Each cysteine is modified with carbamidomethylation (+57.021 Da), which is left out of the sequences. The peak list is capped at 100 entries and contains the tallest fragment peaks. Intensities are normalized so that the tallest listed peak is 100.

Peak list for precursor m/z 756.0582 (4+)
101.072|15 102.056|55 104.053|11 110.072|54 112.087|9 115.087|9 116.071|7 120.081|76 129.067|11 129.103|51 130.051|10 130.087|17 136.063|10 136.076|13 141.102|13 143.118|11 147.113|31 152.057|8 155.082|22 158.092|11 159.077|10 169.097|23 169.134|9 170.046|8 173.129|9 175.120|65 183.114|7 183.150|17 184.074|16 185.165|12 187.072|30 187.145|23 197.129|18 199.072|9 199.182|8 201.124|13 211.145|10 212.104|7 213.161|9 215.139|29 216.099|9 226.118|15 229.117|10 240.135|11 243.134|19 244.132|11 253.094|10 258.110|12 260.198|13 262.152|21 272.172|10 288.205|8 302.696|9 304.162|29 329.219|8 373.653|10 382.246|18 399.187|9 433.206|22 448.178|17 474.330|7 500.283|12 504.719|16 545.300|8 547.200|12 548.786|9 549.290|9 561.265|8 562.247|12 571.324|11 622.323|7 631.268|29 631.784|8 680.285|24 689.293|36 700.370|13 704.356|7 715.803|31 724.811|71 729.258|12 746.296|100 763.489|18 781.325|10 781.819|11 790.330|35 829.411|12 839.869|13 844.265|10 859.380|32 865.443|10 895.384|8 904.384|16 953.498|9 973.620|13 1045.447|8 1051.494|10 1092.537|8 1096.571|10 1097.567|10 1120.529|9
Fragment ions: y1 +R at 175.120 | y2 +E at 304.162 | y3 +E at 433.206 | y4 +E at 562.247 | y5 +S(+79.97) at 729.258 | y6 +D at 844.265 | b2 +EL at 243.134 | b10 2+ at 631.784 | b11 2+ +D at 689.293 | b12 2+ +A at 724.811 | b13 2+ +M at 790.330 | b14 2+ +V at 839.869 | b15 2+ +E at 904.384 | y1-NH3 at 158.092 | y5-H3PO4 at 631.268 | y6-H3PO4 at 746.296 | y6-H3PO4 2+ at 373.653 | y7-H3PO4 at 859.380 | y9-H3PO4 at 1045.447 | b11-H2O 2+ at 680.285 | b12-H2O 2+ at 715.803 | b13-H2O 2+ at 781.325 | b13-NH3 2+ at 781.819 | b15-H2O 2+ at 895.384 | a1 at 102.056 | a2 at 215.139 | internal AG at 129.067 | internal DA-CO at 159.077 | internal DA at 187.072 | internal VE-CO at 201.124 | internal VE at 229.117 | internal HD at 253.094 | internal EQ at 258.110 | immonium Q at 101.072 | immonium M at 104.053 | immonium H at 110.072 | immonium R-NH3 at 112.087
Proposed sequence: ELLHDEQEMHDAMVEAGEIDS(+79.97)EEER (prob. 99%)
Intensity explained: 51%
Backbone bonds with an ion: 13 of 24
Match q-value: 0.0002
Species: Neurospora crassa
Precursor neutral mass: 3020.204 Da
Order not shown by the fragments: E1-L2, L3-H10, A16-I19

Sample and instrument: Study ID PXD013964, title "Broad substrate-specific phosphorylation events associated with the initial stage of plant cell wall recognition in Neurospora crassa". Sampled organism(s): Neurospora crassa. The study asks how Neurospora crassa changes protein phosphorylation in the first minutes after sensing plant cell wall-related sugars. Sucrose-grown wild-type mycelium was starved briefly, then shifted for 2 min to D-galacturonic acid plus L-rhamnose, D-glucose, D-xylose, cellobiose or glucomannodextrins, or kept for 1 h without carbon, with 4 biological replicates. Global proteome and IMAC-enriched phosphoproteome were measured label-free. Sample conditions: strain: FGSC 2489; genotype: wild type; medium: Vogel's salts, pre-grown on 2% sucrose; treatment: D-xylose; dose: 2 mM; time: 2 minute; extract: IMAC phosphopeptide enrichment. Digestion: trypsin. Which instrument? Q Exactive.